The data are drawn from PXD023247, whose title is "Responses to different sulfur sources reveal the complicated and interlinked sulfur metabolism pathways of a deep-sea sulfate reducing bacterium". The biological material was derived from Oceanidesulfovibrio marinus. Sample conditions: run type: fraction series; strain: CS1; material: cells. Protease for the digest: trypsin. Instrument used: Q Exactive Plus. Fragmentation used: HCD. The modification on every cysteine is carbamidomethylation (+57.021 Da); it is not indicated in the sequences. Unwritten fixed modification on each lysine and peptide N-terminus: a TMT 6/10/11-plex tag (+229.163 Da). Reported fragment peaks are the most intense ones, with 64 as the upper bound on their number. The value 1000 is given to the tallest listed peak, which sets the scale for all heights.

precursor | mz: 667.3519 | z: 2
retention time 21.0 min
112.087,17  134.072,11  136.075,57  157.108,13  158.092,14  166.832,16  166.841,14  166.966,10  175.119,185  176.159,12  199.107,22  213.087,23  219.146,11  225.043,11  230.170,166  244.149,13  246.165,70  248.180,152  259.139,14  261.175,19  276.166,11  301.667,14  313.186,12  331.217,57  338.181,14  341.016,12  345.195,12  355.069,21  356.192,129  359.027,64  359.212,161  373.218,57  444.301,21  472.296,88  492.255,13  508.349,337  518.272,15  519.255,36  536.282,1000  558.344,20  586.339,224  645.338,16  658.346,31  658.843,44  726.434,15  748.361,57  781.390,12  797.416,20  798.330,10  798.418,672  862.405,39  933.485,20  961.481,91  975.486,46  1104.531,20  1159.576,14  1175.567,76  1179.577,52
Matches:
1) ELNPDYPTR: 99%
Molecular formula: C56[13C]4H93N14[15N]O19
Monoisotopic mass: 1332.6877 Da
Precursor mass error: +1.2 ppm
Matched intensity: 76%
Stretches of unproven order: P4-D5
Assignments:
ion	m/z
imm R-NH3	112.087
imm Y	136.075
y1-H2O	157.108
y1-NH3	158.092
y1	175.119
PT internal	199.107
PD internal	213.087
intact tag	230.170
y2-NH3	259.139
y2	276.166
a1	331.217
y3-NH3	356.192
b1	359.212
y3	373.218
a2	444.301
b2	472.296
y4-H2O	518.272
y4-NH3	519.255
y4	536.282
a3	558.344
b3	586.339
p-H2O++	658.346
p-NH3++	658.843
y6	748.361
b5-NH3	781.390
b5	798.418
y7	862.405
a6	933.485
b6	961.481
y8	975.486
b8	1159.576